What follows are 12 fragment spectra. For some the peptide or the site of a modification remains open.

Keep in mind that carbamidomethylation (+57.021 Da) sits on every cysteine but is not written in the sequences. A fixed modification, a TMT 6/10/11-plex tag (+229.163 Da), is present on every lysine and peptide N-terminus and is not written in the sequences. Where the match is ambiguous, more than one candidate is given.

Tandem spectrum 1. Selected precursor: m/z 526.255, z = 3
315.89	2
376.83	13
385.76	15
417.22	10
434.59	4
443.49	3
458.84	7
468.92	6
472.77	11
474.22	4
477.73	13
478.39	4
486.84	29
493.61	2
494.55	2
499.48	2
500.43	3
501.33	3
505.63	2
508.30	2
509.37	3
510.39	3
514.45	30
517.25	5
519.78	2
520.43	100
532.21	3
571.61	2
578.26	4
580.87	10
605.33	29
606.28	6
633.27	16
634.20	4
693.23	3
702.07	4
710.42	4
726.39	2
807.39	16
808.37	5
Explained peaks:
417.22 → y3+
532.21 → y4+
633.27 → y5+
385.76 → y6++
486.84 → y8++
605.33 → b3+
807.39 → b5+
472.77 → b6++
580.87 → b8++
376.83 → y6-H2O++
477.73 → y8-H2O++
514.45 → b7-H2O++
520.43 → precursor-H2O+++
606.28 → b3+ 13C
634.20 → y5+ 13C
808.37 → b5+ 13C
Candidate peptides:
1. FIDSDHTDNQR: confident

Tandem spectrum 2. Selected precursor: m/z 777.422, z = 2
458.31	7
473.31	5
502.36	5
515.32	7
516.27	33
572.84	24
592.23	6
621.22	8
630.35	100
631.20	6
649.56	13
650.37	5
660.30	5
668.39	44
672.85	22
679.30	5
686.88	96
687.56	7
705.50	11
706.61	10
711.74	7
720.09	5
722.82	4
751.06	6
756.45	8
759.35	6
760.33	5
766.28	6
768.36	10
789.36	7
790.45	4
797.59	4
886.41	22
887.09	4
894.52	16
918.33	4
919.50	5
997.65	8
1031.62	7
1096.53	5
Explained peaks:
660.30 → y5+
789.36 → y6+
886.41 → y7+
1096.53 → y9+
458.31 → b2+
668.39 → b4+
894.52 → b6+
1031.62 → b7+
516.27 → b7++
572.84 → b8++
630.35 → b9++
686.88 → b10++
768.36 → precursor-H2O++
790.45 → y6+ 13C
Candidate peptides:
1. EVPIPEHIDIY: confident

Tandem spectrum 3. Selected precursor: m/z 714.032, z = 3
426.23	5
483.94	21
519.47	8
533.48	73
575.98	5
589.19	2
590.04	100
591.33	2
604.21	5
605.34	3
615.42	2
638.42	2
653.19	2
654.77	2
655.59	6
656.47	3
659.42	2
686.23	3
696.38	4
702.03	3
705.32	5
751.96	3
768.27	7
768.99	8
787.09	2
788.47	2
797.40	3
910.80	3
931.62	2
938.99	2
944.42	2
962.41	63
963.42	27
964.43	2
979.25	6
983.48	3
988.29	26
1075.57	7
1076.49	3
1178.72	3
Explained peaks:
768.27 → y7+
962.41 → y9+
1075.57 → y10+
483.94 → b7++
533.48 → b8++
1178.72 → b9+
590.04 → b9++
638.42 → b10++
931.62 → b16++
988.29 → b17++
944.42 → y9-H2O+
963.42 → y9+ 13C
1076.49 → y10+ 13C
Candidate peptides:
1. HSNALVDVLPPEADSSIM(ox): confident

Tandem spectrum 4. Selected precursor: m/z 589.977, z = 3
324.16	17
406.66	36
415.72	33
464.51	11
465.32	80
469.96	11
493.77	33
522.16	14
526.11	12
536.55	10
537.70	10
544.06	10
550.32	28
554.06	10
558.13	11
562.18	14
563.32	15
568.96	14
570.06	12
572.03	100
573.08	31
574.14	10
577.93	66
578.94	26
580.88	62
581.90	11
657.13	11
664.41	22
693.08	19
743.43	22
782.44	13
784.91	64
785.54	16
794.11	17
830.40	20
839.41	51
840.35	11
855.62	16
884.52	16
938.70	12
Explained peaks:
554.06 → y5+
782.44 → y7+
839.41 → y8+
830.40 → b6+
465.32 → b7++
493.77 → b8++
550.32 → b9++
664.41 → b11++
693.08 → b12++
743.43 → b13++
794.11 → b14++
784.91 → b14-H2O++
840.35 → y8+ 13C
Candidate peptides:
1. EDVGTVVGIDLGTTY: probable

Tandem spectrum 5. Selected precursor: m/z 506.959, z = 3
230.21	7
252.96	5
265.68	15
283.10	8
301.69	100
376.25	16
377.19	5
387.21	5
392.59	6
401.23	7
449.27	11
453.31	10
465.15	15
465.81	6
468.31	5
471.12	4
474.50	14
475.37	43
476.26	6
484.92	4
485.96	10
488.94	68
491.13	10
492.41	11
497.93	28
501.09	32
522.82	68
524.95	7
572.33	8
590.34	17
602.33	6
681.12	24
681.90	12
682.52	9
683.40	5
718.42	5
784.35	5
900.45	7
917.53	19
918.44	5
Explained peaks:
376.25 → y1+
475.37 → y2+
590.34 → y3+
718.42 → y4+
917.53 → y6+
602.33 → b3+
301.69 → b3++
401.23 → b5++
465.15 → b6++
522.82 → b7++
900.45 → y6-NH3+
572.33 → b8++ or y3-H2O+
501.09 → precursor-H2O+++
377.19 → y1+ 13C
476.26 → y2+ 13C
918.44 → y6+ 13C
Candidate peptides:
1. RTDQAQDVK: confident

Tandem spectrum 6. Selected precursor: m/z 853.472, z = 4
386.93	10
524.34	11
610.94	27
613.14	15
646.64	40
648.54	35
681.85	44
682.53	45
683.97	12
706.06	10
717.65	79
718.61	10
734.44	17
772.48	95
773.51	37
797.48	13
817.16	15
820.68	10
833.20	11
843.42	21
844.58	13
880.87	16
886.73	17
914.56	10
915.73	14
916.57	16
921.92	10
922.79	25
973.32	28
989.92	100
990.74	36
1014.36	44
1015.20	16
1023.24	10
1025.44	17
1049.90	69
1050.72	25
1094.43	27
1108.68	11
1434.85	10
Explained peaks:
772.48 → y5+
386.93 → y5++
843.42 → y6+
914.56 → y7+
613.14 → y11++
648.54 → y12++
683.97 → y13++
734.44 → y14++
820.68 → y16++
989.92 → y20++
1025.44 → y21++
610.94 → b10++
646.64 → b11++
681.85 → b12++
717.65 → b13++
886.73 → b17++
921.92 → b18++
1023.24 → b20++
1094.43 → b22++
1014.36 → b20-H2O++
1049.90 → b21-H2O++
773.51 → y5+ 13C
Candidate peptides:
1. AFLADPSAFAAAAPVAAATTAAPAAAAAPAKVE: probable

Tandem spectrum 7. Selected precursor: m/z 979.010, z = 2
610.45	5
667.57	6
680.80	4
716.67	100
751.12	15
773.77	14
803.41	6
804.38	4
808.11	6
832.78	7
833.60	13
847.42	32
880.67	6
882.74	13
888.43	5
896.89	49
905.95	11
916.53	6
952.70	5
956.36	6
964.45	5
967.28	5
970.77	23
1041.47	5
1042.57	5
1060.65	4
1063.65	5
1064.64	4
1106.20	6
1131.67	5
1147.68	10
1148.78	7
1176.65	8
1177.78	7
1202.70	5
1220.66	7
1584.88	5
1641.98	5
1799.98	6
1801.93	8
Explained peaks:
1041.47 → y8+
803.41 → b6+
916.53 → b7+
1063.65 → b8+
610.45 → b9++
716.67 → b11++
773.77 → b12++
847.42 → b13++
896.89 → b14++
1202.70 → b9-NH3+
888.43 → a7+
1042.57 → y8+ 13C
Candidate peptides:
1. SGPFGQIFRPDNFVF: confident

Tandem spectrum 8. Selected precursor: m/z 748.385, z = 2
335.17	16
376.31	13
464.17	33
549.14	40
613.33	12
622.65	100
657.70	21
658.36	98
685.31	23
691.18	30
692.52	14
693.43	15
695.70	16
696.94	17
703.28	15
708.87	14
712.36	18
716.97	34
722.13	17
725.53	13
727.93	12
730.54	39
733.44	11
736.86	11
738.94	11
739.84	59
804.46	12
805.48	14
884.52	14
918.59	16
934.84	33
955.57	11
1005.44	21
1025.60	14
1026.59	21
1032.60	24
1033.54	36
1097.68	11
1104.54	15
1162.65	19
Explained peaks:
613.33 → y6+
685.31 → b4+
1025.60 → b8+
739.84 → precursor-H2O++
Candidate peptides:
1. VINEPTAAAM(ox)AY: likely

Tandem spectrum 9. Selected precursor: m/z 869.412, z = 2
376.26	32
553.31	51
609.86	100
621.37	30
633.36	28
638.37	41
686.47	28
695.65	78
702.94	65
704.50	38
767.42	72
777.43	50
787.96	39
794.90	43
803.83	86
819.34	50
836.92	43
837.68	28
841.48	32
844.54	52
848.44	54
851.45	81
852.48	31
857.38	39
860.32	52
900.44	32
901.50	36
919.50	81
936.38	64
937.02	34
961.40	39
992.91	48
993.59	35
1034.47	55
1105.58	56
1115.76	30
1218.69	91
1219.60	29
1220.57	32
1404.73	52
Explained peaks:
633.36 → y5+
819.34 → y7+
961.40 → y9+
777.43 → b5+
848.44 → b6+
919.50 → b7+
1034.47 → b8+
1105.58 → b9+
1218.69 → b10+
1404.73 → b12+
686.47 → y6-H2O+
901.50 → b7-H2O+
860.32 → precursor-H2O++
1219.60 → b10+ 13C
Candidate peptides:
1. M(ox)ATEVAADALGEEW: confident

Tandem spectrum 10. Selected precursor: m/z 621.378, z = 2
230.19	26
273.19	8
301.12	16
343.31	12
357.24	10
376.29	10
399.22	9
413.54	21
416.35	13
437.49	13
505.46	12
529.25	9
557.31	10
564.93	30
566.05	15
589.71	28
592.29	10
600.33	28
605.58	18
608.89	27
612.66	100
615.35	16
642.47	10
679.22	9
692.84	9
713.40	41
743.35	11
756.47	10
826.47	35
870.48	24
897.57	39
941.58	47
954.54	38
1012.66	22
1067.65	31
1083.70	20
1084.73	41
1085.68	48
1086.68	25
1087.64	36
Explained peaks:
416.35 → y4+
529.25 → y5+
642.47 → y6+
756.47 → y7+
870.48 → y8+
941.58 → y9+
301.12 → b1+
600.33 → b4+
713.40 → b5+
826.47 → b6+
897.57 → b7+
954.54 → b8+
1067.65 → b9+
399.22 → y4-NH3+
273.19 → a1+
612.66 → precursor-H2O++
Candidate peptides:
1. AANNLLAGLR: confident

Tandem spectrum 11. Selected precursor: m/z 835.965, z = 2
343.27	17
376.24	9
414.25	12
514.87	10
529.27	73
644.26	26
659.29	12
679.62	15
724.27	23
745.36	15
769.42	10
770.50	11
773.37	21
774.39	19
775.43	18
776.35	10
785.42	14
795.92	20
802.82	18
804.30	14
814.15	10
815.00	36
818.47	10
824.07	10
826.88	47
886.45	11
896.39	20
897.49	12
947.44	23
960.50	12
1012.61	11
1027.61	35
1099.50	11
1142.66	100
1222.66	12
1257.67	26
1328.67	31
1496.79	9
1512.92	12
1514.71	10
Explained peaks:
785.42 → y8+
1027.61 → y10+
1142.66 → y11+
1257.67 → y12+
1328.67 → y13+
343.27 → b1+
414.25 → b2+
529.27 → b3+
644.26 → b4+
886.45 → b6+
1099.50 → b9+
1496.79 → b13+
896.39 → y9-H2O+
826.88 → precursor-H2O++
Candidate peptides:
1. LAN(deam)DIEAAAVQAVR: confident

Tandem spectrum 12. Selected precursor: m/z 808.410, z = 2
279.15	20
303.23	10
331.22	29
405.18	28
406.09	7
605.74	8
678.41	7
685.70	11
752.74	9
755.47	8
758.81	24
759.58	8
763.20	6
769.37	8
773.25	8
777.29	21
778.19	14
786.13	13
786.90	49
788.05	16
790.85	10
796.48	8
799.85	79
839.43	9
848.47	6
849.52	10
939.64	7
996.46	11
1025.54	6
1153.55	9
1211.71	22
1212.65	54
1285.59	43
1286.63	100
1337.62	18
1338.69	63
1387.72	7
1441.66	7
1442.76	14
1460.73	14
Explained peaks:
405.18 → y3+
839.43 → y7+
1285.59 → y11+
331.22 → b1+
678.41 → b4+
777.29 → b5+
848.47 → b6+
1211.71 → b9+
1441.66 → b11+
303.23 → a1+
406.09 → y3+ 13C
Candidate peptides:
1. TPSYVAFTDTER: confident

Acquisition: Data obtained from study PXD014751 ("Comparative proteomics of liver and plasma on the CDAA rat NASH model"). The sample material stems from Rattus norvegicus. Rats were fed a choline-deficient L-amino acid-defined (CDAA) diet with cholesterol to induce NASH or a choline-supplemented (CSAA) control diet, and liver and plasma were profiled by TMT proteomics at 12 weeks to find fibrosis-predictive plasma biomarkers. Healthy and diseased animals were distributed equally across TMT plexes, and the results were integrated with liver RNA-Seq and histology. Experimental condition: strain: Han Wistar (RjHan:WI); time: 12 weeks on diet; diet: CDAA and CSAA animals mixed in one TMT plex. Digest: trypsin. Fragmentation by CID; spectra measured on Orbitrap Fusion Lumos. Fragments were measured at unit resolution, so match them within 0.5 m/z.